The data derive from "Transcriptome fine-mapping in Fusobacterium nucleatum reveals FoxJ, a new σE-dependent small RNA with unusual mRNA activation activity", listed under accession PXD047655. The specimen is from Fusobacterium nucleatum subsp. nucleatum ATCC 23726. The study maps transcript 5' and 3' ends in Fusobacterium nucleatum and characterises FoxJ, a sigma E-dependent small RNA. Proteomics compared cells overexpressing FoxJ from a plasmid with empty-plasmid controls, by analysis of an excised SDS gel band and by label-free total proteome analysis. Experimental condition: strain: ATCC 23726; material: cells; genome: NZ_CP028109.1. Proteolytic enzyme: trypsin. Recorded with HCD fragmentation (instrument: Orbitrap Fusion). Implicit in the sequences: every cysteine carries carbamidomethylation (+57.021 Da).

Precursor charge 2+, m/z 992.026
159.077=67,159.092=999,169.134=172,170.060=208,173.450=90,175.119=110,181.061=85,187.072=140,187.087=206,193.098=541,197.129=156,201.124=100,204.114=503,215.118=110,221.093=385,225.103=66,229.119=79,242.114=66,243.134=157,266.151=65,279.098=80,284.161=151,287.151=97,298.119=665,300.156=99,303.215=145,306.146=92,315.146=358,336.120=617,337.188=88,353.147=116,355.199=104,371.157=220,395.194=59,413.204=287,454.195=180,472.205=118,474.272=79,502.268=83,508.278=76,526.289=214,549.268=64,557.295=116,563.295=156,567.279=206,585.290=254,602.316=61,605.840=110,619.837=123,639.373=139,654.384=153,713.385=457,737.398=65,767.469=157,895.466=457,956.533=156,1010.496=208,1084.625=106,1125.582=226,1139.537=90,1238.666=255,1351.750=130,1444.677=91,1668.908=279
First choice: WQPGSETLKPSLDLIGEL
Conf.: 0.60
Also possible: none in contention
Matched peaks: 159.092 immonium W, 298.119 b2-NH3, 315.146 b2, 413.204 internal PSLD, 1668.908 y16, 585.290 internal PGSETL, 371.157 internal PGSE, 526.289 internal PSLDL, 1010.496 b9-NH3, 243.134 y2-H2O, 956.533 y9, 639.373 internal PSLDLI, 472.205 internal PGSET, 1084.625 y10, 300.156 y3-H2O, 287.151 a2, 242.114 internal PGS